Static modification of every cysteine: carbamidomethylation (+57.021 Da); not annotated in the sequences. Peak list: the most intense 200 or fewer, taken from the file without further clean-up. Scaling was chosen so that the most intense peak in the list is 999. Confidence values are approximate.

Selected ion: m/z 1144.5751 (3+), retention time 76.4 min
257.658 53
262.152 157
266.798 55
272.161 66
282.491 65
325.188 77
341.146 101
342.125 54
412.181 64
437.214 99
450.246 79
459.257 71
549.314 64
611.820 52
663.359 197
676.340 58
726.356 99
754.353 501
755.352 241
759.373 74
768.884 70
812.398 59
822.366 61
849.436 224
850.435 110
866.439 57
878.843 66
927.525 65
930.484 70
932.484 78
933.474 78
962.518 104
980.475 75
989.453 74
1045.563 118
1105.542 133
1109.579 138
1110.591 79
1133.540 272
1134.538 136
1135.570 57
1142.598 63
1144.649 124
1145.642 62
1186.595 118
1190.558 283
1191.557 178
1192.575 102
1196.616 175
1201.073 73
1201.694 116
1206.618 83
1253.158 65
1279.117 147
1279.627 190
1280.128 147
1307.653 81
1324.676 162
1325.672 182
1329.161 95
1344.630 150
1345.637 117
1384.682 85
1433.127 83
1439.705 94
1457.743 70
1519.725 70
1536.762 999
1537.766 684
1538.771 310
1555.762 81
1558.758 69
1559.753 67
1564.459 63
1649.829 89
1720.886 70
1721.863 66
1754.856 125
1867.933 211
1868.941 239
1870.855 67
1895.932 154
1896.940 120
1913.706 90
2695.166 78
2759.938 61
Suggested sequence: (ac)-AAYSYRPGPGAGPGPAAGAALPDQSFLWNVFQR (99%)
Chemical formula: C158H227N43O44 | Error: +5.5 ppm | Explained intensity: 63% | Cleavages seen: 16 of 32 | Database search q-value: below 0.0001 | From protein: Programmed cell death protein 6 (PDCD6, O75340) | Species: Homo sapiens | Neutral mass: 3430.703 Da
Marked peaks:
int. PDQ	341.146
int. PGPGAG	437.214
y3+	450.246
y4+	549.314
y5+	663.359
a6+	726.356
b6+	754.353
b6+ isotope	755.352
y12++	768.884
y6+	849.436
y6+ isotope	850.435
y7+	962.518
a11+	1105.542
y8+	1109.579
y8+ isotope	1110.591
b11+	1133.540
b11+ isotope	1134.538
b12+	1190.558
b12+ isotope	1191.557
y9+	1196.616
y10-NH3+	1307.653
y10+	1324.676
y10+ isotope	1325.672
b14+	1344.630
b14+ isotope	1345.637
y11+	1439.705
y12-NH3+	1519.725
y12+	1536.762
y12+ isotope	1537.766
y12+ 2nd isotope	1538.771
y13+	1649.829
y14+	1720.886
a21+	1867.933
a21+ isotope	1868.941
b21+	1895.932
b21+ isotope	1896.940

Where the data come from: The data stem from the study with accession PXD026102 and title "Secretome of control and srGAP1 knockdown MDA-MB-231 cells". The sample was sourced from Homo sapiens. The sample: strain: MDA-MB-231; material: conditioned medium (secretome); health: breast cancer; time: 48 h conditioning. Protein cleavage by trypsin. Instrument | Q Exactive HF.